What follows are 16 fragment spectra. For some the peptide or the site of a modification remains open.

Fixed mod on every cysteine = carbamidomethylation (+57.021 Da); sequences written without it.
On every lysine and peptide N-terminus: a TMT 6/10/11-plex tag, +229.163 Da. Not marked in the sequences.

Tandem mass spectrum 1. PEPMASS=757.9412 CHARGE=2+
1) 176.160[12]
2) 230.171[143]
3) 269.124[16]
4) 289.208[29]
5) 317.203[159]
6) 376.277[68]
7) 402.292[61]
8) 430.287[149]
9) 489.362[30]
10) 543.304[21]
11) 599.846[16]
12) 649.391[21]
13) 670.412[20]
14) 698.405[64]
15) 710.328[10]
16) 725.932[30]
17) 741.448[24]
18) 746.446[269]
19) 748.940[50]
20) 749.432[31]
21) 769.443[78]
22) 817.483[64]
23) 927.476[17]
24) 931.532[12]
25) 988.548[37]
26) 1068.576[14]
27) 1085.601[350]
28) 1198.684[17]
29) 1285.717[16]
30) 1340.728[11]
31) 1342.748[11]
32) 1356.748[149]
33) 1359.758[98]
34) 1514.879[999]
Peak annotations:
* 230.17 = intact tag
* 269.12 = internal-PGN
* 289.21 = a1
* 317.20 = b1
* 376.28 = y1
* 402.29 = a2
* 430.29 = b2
* 489.36 = y2
* 543.30 = y8^2
* 599.85 = y9^2
* 649.39 = y3
* 670.41 = a5
* 698.41 = b5
* 741.45 = a6
* 746.45 = y4
* 748.94 = prec-18^2
* 749.43 = prec-17^2
* 769.44 = b6
* 817.48 = y5
* 931.53 = y6
* 988.55 = y7
* 1068.58 = y8-17
* 1085.60 = y8
* 1198.68 = y9
* 1514.88 = prec
Proposed sequence: SLPGNAPCLK
Match probability: 99%
Calculated mass: 1513.8692 Da; Precursor mass error: -0.9 ppm; Backbone bonds with an ion: 9 of 9; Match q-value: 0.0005; Species: Mus musculus; Precursor neutral mass: 1513.868 Da; Stretches of unproven order: none

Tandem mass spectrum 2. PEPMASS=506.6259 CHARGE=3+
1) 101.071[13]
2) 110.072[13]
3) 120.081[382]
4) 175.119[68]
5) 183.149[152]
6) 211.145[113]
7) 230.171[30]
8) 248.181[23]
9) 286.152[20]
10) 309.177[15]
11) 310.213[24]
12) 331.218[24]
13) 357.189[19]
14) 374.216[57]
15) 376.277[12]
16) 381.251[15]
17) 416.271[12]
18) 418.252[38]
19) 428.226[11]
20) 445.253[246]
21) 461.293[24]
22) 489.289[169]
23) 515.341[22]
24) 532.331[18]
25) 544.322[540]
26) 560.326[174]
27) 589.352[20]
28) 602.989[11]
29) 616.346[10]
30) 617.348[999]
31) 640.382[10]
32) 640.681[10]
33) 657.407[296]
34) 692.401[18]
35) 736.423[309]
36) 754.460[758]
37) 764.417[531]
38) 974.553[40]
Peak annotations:
* 101.07 = immonium Q
* 120.08 = immonium F
* 175.12 = y1
* 183.15 = internal-PL-28
* 211.15 = internal-PL
* 230.17 = intact tag
* 286.15 = y2-17
* 310.21 = internal-PLV
* 331.22 = b1
* 357.19 = y3-17
* 374.22 = y3
* 381.25 = internal-PLVA
* 418.25 = b2
* 428.23 = y4-17
* 445.25 = y4
* 461.29 = a3
* 489.29 = b3
* 532.33 = a4
* 544.32 = y5
* 560.33 = b4
* 589.35 = a5
* 617.35 = b5
* 640.38 = y6-17
* 657.41 = y6
* 736.42 = a6
* 754.46 = y7
* 764.42 = b6
* 974.55 = b8
Proposed sequence: TSAAGFPLVAAQR
Match probability: 99%
Calculated mass: 1516.8565 Da; Precursor mass error: -0.4 ppm; Backbone bonds with an ion: 11 of 12; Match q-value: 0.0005; Species: Mus musculus; Precursor neutral mass: 1516.856 Da; Stretches of unproven order: A11-Q12

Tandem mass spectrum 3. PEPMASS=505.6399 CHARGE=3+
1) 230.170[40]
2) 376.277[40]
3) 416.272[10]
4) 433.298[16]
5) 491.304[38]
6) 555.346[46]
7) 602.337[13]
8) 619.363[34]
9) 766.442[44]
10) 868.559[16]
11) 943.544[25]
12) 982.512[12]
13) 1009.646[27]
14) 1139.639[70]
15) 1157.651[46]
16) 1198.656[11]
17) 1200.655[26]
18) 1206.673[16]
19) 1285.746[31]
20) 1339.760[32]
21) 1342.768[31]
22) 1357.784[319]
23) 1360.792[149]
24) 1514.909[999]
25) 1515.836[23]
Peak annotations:
* 230.17 = intact tag
* 376.28 = y1
* 416.27 = b2
* 491.30 = y2
* 555.35 = b3-17
* 602.34 = y3-17
* 619.36 = y3
* 766.44 = b5-17
* 943.54 = y6
* 1139.64 = b8
* 1514.91 = prec
Proposed sequence: SVRPNLQDK
Match probability: 99%
Calculated mass: 1513.8982 Da; Precursor mass error: -0.2 ppm; Backbone bonds with an ion: 5 of 8; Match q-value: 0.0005; Species: Mus musculus; Precursor neutral mass: 1513.898 Da; Stretches of unproven order: S1-V2, P4-L6

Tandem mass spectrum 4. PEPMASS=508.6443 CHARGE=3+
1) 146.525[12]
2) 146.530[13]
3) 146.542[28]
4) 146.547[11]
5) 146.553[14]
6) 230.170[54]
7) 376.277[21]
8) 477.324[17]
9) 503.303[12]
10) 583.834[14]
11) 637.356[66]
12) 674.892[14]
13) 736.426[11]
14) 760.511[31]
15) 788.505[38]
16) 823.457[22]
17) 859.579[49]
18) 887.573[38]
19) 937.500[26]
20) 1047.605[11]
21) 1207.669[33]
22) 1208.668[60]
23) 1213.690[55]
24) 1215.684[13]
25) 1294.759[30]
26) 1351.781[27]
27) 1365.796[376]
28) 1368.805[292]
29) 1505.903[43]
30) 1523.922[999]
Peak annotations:
* 230.17 = intact tag
* 376.28 = y1
* 477.32 = y2
* 637.36 = y3
* 736.43 = y4
* 760.51 = a3
* 788.51 = b3
* 823.46 = y5
* 859.58 = a4
* 887.57 = b4
* 937.50 = y6
* 1047.61 = b5
* 1523.92 = prec
Proposed sequence: KNSVCTK
Match probability: 90%
Calculated mass: 1522.9110 Da; Precursor mass error: +0.1 ppm; Backbone bonds with an ion: 6 of 6; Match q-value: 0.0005; Species: Mus musculus; Precursor neutral mass: 1522.911 Da; Stretches of unproven order: none

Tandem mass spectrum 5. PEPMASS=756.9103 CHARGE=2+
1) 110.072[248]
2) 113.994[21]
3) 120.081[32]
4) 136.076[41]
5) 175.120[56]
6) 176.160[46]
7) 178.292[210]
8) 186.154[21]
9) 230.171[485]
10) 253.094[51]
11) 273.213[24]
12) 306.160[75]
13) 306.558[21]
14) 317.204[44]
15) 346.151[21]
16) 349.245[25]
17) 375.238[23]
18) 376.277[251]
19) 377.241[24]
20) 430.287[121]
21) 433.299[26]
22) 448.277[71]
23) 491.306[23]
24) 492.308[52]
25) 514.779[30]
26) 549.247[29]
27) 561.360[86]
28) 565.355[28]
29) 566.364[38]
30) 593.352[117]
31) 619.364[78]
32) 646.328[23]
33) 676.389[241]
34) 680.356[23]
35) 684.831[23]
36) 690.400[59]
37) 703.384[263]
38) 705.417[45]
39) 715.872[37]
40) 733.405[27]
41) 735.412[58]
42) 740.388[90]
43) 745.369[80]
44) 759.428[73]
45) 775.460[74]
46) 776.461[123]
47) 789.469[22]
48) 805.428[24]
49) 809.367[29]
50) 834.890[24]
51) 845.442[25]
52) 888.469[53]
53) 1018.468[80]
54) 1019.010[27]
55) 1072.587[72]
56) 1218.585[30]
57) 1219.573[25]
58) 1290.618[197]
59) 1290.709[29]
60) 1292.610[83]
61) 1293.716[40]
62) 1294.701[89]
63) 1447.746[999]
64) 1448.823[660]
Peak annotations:
* 120.08 = immonium F
* 230.17 = intact tag
* 349.25 = a1
* 376.28 = y1
* 377.24 = b1
* 433.30 = y2
* 448.28 = b2
* 561.36 = b3
* 690.40 = y4
* 759.43 = b5-64
* 805.43 = y5
* 888.47 = y6-64
* 1072.59 = y8-64
Proposed sequence: FALM[Oxidation]DEQGK
Match probability: 90%
Calculated mass: 1511.8060 Da; Precursor mass error: +0.1 ppm; Backbone bonds with an ion: 7 of 8; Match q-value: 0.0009; Precursor neutral mass: 1511.806 Da; Stretches of unproven order: E6-Q7

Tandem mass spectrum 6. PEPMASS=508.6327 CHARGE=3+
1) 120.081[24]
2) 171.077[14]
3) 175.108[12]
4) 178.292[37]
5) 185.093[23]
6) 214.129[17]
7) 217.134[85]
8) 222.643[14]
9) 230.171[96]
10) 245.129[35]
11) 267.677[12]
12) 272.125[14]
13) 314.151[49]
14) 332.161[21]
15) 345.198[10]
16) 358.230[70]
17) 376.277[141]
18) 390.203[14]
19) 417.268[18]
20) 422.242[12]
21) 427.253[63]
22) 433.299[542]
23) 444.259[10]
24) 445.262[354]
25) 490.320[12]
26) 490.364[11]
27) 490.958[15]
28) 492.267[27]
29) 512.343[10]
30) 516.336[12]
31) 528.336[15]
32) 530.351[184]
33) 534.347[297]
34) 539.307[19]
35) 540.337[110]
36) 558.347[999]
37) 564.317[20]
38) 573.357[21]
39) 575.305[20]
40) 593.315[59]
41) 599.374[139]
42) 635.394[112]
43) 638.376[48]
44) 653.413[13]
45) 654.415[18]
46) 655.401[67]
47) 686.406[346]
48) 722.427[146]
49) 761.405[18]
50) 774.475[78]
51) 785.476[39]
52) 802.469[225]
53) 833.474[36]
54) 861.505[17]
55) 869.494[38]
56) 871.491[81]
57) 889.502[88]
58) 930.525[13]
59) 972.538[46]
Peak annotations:
* 120.08 = immonium F
* 217.13 = internal-PF-28
* 230.17 = intact tag
* 245.13 = internal-PF
* 267.68 = y3^2
* 314.15 = internal-PFS-18
* 332.16 = internal-PFS
* 358.23 = b1
* 376.28 = y1
* 417.27 = a2
* 427.25 = b2-18
* 433.30 = y2
* 445.26 = b2
* 516.34 = y3-18
* 530.35 = a3
* 534.35 = y3
* 540.34 = b3-18
* 558.35 = b3
* 635.39 = y4
* 638.38 = b4-17
* 655.40 = b4
* 722.43 = y5
* 774.48 = a5
* 802.47 = b5
* 861.51 = a6
* 869.49 = y6
* 871.49 = b6-18
* 889.50 = b6
* 972.54 = b7-18
Proposed sequence: QSLPFSTTGK
Match probability: 99%
Calculated mass: 1522.8761 Da; Precursor mass error: +0.1 ppm; Backbone bonds with an ion: 9 of 9; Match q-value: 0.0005; Species: Mus musculus; Precursor neutral mass: 1522.876 Da; Stretches of unproven order: none

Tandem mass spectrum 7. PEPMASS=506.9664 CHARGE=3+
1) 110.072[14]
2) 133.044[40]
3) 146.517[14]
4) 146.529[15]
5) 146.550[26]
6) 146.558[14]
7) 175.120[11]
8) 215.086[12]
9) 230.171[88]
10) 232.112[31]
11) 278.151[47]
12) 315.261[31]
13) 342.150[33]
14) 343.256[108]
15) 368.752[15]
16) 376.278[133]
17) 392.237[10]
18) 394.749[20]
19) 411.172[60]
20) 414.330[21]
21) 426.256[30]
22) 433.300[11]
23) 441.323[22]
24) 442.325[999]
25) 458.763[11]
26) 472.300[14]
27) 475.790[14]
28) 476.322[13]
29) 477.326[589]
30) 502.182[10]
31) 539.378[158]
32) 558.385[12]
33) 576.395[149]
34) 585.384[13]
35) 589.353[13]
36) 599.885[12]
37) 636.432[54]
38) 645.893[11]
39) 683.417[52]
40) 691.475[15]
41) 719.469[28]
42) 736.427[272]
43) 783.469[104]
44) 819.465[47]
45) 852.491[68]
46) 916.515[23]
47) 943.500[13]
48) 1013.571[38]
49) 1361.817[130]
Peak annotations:
* 133.04 = immonium C(cam)
* 230.17 = intact tag
* 315.26 = a1
* 342.15 = internal-PPM[Oxidation]
* 343.26 = b1
* 376.28 = y1
* 414.33 = a2
* 442.33 = b2
* 477.33 = y2
* 502.18 = internal-PPM[Oxidation]C
* 539.38 = b3
* 558.39 = y3-18
* 576.40 = y3
* 636.43 = b4
* 719.47 = b5-64
* 736.43 = y4
* 783.47 = b5
* 819.47 = y5-64
* 916.52 = y6-64
* 943.50 = b6
* 1013.57 = y7-64
Proposed sequence: IVPPM[Oxidation]CVTK
Match probability: 99%
Calculated mass: 1517.8715 Da; Precursor mass error: +3.8 ppm; Backbone bonds with an ion: 8 of 8; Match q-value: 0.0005; Species: Mus musculus; Precursor neutral mass: 1517.877 Da; Stretches of unproven order: none

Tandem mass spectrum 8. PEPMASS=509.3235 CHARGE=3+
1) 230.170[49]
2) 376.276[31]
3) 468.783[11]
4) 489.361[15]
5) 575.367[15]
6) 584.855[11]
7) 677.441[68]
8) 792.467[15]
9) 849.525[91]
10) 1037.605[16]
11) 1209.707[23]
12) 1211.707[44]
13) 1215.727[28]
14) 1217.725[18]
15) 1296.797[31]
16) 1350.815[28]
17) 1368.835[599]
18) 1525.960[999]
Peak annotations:
* 230.17 = intact tag
* 376.28 = y1
* 468.78 = b4^2
* 489.36 = y2
* 575.37 = y6^2
* 677.44 = y4
* 792.47 = y5
* 849.53 = b3
* 1037.61 = b5
* 1525.96 = prec
Proposed sequence: FKDSTIK
Match probability: 90%
Calculated mass: 1524.9484 Da; Precursor mass error: +0.2 ppm; Backbone bonds with an ion: 6 of 6; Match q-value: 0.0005; Species: Mus musculus; Precursor neutral mass: 1524.949 Da; Stretches of unproven order: none

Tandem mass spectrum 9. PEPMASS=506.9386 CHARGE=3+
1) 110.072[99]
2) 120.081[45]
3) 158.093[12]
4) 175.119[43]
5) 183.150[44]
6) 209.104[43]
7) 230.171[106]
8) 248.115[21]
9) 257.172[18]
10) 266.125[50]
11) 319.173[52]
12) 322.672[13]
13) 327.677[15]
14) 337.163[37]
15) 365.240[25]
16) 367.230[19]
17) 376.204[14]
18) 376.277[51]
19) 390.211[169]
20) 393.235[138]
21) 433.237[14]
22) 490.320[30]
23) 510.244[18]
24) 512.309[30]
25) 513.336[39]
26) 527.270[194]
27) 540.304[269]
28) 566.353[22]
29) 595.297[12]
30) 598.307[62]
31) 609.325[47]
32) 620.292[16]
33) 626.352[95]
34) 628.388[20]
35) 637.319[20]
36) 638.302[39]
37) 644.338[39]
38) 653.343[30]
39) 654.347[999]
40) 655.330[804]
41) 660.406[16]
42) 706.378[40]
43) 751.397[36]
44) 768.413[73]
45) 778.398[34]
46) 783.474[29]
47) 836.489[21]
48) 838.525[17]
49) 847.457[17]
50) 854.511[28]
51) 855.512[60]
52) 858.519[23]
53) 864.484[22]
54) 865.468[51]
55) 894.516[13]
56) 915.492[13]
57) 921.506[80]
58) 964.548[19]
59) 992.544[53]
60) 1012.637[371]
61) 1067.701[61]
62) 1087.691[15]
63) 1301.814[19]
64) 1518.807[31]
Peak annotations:
* 110.07 = immonium H
* 120.08 = immonium F
* 158.09 = y1-17
* 175.12 = y1
* 209.10 = internal-AH
* 230.17 = intact tag
* 266.13 = internal-GAH
* 319.17 = y3
* 337.16 = internal-GAHA
* 365.24 = a1
* 390.21 = y4
* 393.24 = b1
* 433.24 = y9^2
* 510.24 = y5-17
* 512.31 = a2
* 527.27 = y5
* 540.30 = b2
* 598.31 = y6
* 626.35 = a3
* 637.32 = b3-17
* 638.30 = y7-17
* 644.34 = b10^2
* 654.35 = b3
* 655.33 = y7
* 751.40 = b4
* 768.41 = y8
* 836.49 = a5
* 847.46 = b5-17
* 864.48 = b5
* 865.47 = y9
* 921.51 = b6
* 964.55 = a7
* 992.54 = b7
* 1518.81 = prec
Proposed sequence: YFNPIGAHASGR
Match probability: 99%
Calculated mass: 1517.7942 Da; Precursor mass error: -0.2 ppm; Backbone bonds with an ion: 11 of 11; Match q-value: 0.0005; Species: Mus musculus; Precursor neutral mass: 1517.794 Da; Stretches of unproven order: none

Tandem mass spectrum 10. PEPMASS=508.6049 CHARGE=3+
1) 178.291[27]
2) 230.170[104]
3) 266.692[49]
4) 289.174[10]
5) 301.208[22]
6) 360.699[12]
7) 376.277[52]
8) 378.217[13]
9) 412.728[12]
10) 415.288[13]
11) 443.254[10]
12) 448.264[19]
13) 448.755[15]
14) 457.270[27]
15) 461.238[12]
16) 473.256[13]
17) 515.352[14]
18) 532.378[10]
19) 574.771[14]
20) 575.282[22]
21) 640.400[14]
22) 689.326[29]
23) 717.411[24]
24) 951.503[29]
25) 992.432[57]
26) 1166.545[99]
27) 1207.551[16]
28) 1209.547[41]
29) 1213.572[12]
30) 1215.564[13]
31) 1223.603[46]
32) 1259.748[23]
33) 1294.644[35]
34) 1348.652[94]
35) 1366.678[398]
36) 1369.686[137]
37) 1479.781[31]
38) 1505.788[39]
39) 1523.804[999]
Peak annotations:
* 230.17 = intact tag
* 266.69 = y2^2
* 301.21 = b1
* 376.28 = y1
* 461.24 = b2
* 515.35 = y2-17
* 532.38 = y2
* 574.77 = b8^2
* 575.28 = b3
* 689.33 = b4
* 717.41 = y4-17
* 992.43 = b7
* 1223.60 = y8
* 1523.80 = prec
Proposed sequence: ACNNTSDRK
Match probability: 90%
Calculated mass: 1522.7928 Da; Precursor mass error: +0.1 ppm; Backbone bonds with an ion: 6 of 8; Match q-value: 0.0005; Species: Mus musculus; Precursor neutral mass: 1522.793 Da; Stretches of unproven order: T5-D7

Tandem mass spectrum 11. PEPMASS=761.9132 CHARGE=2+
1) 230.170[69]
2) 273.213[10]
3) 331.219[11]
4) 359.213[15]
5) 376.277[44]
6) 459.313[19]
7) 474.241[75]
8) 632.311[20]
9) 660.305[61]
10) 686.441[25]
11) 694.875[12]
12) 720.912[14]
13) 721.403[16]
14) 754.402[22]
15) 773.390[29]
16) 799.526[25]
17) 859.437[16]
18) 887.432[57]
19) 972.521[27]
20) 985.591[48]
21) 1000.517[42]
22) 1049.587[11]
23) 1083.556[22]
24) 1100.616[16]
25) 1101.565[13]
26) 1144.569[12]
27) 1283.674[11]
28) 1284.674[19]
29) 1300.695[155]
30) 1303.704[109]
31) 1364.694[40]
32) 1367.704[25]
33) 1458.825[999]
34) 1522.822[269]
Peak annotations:
* 230.17 = intact tag
* 331.22 = a1
* 359.21 = b1
* 376.28 = y1
* 459.31 = y2-64
* 474.24 = b2
* 632.31 = a4
* 660.31 = b4
* 686.44 = y4-64
* 773.39 = b5
* 799.53 = y5-64
* 859.44 = a6
* 887.43 = b6
* 972.52 = a7
* 985.59 = y7-64
* 1000.52 = b7
* 1049.59 = y7
* 1083.56 = b8-64
* 1100.62 = y8-64
* 1522.82 = prec
Proposed sequence: EDGELNLM[Oxidation]K
Match probability: 90%
Calculated mass: 1521.8114 Da; Precursor mass error: +0.3 ppm; Backbone bonds with an ion: 7 of 8; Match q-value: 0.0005; Precursor neutral mass: 1521.812 Da; Stretches of unproven order: G3-E4

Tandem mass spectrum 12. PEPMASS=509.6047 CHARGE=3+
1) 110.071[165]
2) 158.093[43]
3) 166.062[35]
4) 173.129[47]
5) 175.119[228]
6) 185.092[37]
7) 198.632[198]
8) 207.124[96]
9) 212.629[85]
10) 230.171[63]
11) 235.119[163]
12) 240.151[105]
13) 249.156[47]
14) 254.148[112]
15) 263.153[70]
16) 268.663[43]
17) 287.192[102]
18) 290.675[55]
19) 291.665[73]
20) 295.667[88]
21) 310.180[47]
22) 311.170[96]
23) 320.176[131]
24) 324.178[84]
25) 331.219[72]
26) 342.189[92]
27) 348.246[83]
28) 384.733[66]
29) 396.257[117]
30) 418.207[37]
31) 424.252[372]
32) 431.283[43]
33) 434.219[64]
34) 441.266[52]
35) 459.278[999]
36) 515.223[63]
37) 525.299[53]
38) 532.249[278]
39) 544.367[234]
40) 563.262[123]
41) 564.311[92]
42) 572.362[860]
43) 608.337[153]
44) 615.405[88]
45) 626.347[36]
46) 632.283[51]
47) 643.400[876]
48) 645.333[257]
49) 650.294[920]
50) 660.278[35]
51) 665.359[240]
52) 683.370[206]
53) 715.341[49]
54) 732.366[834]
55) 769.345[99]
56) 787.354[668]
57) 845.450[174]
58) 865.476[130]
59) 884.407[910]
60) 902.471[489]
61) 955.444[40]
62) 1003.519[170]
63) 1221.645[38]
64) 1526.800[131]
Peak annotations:
* 110.07 = immonium H
* 158.09 = y1-17
* 175.12 = y1
* 207.12 = internal-PH-28
* 230.17 = intact tag
* 235.12 = internal-PH
* 331.22 = b1
* 431.28 = a2
* 434.22 = y3
* 441.27 = b2-18
* 459.28 = b2
* 544.37 = a3
* 563.26 = y4
* 572.36 = b3
* 615.41 = a4
* 632.28 = y5-18
* 643.40 = b4
* 650.29 = y5
* 769.35 = y6-18
* 787.35 = y6
* 884.41 = y7
* 955.44 = y8
* 1221.65 = b9
* 1526.80 = prec
Proposed sequence: TQLAPHSEQMR
Match probability: 99%
Calculated mass: 1525.7874 Da; Precursor mass error: +3.2 ppm; Backbone bonds with an ion: 10 of 10; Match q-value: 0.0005; Species: Mus musculus; Precursor neutral mass: 1525.792 Da; Stretches of unproven order: none

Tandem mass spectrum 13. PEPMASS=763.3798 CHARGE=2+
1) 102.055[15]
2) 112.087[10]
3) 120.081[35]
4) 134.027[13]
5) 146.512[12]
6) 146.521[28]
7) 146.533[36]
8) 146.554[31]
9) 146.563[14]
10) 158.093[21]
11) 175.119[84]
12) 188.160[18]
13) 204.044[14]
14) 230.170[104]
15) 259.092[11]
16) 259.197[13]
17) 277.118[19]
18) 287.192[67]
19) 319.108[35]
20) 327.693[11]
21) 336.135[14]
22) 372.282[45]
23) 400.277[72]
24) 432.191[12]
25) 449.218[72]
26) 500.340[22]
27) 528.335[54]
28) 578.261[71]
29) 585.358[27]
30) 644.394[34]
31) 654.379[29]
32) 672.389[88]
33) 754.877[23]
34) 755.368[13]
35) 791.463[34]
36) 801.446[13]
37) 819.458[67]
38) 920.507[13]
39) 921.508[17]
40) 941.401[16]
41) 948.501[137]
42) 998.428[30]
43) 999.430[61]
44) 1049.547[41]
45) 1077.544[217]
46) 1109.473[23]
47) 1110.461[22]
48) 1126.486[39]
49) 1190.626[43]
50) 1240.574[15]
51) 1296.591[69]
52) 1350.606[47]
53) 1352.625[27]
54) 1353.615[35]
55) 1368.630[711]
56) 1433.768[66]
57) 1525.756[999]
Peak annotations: no ion series assigned
Proposed sequence: not identified
Precursor neutral mass: 1524.745 Da

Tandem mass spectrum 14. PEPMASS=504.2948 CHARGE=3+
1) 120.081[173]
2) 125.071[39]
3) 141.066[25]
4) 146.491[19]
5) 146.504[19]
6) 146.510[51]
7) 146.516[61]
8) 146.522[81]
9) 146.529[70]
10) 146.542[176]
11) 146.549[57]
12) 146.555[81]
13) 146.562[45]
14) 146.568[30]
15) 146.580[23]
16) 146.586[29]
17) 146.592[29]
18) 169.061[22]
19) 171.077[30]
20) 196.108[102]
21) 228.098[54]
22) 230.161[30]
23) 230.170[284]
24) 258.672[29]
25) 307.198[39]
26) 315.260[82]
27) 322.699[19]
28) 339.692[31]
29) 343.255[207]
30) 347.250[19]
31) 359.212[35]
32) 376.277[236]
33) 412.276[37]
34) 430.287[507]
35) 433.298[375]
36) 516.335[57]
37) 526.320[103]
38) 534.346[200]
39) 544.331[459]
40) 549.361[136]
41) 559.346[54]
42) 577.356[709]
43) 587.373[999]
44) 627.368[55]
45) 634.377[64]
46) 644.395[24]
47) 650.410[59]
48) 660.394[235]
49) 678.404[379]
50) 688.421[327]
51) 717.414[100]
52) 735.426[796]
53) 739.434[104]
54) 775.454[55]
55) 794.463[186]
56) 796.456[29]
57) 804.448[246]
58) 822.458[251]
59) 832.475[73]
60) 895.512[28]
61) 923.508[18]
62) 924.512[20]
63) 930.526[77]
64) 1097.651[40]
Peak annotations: no ion series assigned
Proposed sequence: unidentified
Precursor neutral mass: 1509.863 Da

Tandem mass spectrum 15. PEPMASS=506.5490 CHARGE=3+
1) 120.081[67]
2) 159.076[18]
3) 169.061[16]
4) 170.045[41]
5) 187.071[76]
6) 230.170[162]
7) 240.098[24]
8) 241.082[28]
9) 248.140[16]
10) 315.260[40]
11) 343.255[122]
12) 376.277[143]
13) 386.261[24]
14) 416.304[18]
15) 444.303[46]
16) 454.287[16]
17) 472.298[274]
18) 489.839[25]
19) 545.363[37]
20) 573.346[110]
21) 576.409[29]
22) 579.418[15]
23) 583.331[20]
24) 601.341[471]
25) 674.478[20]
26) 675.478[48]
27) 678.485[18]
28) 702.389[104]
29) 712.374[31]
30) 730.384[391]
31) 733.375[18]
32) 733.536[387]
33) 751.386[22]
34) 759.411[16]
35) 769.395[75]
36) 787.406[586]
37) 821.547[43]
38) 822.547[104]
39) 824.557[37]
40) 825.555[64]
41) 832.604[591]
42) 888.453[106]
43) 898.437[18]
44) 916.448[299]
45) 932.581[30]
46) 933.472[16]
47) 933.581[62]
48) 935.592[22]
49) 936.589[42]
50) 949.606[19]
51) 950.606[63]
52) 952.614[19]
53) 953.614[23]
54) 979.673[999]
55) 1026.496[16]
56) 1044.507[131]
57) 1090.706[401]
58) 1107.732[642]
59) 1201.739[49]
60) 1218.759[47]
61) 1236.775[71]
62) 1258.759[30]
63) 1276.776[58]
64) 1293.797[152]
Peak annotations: no ion series assigned
Proposed sequence: unknown
Precursor neutral mass: 1516.625 Da

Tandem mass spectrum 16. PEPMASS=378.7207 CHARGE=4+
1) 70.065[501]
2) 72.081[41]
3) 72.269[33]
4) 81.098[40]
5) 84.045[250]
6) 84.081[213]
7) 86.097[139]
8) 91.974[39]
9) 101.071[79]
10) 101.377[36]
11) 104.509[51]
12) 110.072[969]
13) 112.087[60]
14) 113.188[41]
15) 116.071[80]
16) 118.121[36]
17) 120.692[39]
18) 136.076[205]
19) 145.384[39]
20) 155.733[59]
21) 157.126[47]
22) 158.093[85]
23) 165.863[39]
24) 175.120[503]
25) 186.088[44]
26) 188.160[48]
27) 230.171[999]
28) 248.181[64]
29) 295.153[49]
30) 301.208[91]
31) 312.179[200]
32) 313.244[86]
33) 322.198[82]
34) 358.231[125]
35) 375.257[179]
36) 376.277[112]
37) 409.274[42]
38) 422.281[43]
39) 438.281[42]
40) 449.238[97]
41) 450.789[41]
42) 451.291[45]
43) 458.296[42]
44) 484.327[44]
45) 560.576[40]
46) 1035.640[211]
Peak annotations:
* 84.05 = immonium Q-17
* 101.07 = immonium Q
* 110.07 = immonium H
* 112.09 = immonium R-17
* 136.08 = immonium Y
* 158.09 = y1-17
* 175.12 = y1
* 230.17 = intact tag
* 295.15 = y2-17
* 301.21 = b1
* 312.18 = y2
* 358.23 = b2
* 422.28 = b4^2
* 449.24 = y3
* 450.79 = b5^2
* 451.29 = b5^2 M+1
* 458.30 = a3
Proposed sequence: AGQKGYHHR
Match probability: 95%
Calculated mass: 1510.8523 Da; Precursor mass error: +0.9 ppm; Backbone bonds with an ion: 7 of 8; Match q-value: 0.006; Precursor neutral mass: 1510.854 Da; Stretches of unproven order: Q3-K4

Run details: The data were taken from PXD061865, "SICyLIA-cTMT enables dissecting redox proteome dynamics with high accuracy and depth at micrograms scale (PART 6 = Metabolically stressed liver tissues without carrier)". Sampled organism(s): Mus musculus. This study develops SICyLIA-TMT, which labels reduced and reversibly oxidized cysteines with light and heavy iodoacetamide and multiplexes samples with TMT, to quantify cysteine oxidation and protein levels together. This part measures liver tissue from leptin-deficient obese ob/ob mice and lean wild-type mice without a carrier channel, with all samples mixed in one TMT set. The sample: strain: C57BL/6J background; material: liver; tmt channels: wild type and ob/ob mouse livers. Cleaved with trypsin. The experiment used Orbitrap Fusion Lumos as its mass spectrometer. Multiply charged fragments may be listed at their singly charged m/z, since the data were charge-deconvoluted.